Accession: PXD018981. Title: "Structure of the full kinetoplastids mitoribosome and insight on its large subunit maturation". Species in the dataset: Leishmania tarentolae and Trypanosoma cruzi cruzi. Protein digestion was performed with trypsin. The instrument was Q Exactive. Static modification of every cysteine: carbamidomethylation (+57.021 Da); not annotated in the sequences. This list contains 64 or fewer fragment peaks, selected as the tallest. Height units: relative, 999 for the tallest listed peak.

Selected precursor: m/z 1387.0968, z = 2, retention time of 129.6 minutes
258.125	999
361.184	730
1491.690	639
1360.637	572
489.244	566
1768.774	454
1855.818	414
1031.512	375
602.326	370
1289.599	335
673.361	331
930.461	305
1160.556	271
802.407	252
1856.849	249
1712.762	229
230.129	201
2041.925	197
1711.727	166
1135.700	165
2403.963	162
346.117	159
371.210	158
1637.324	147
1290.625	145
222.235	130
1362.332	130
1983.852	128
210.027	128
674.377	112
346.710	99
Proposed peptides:
1) AWISDCGQSGGYMAEETQEALQGER	99%
Modified residues: only the fixed ones
Mass error: +1.3 ppm
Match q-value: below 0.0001
Source protein: Peptidyl-prolyl cis-trans isomerase (LtaPh_2214200, A0A640KGD5)
Fragment ions: 230.129 is a2, 258.125 is b2, 346.117 is int(CGQ), 361.184 is y3, 371.210 is b3, 489.244 is y4, 602.326 is y5, 673.361 is y6, 802.407 is y7, 930.461 is y8, 1031.512 is y9, 1160.556 is y10, 1289.599 is y11, 1360.637 is y12, 1491.690 is y13, 1768.774 is y16, 1855.818 is y17, 1983.852 is y18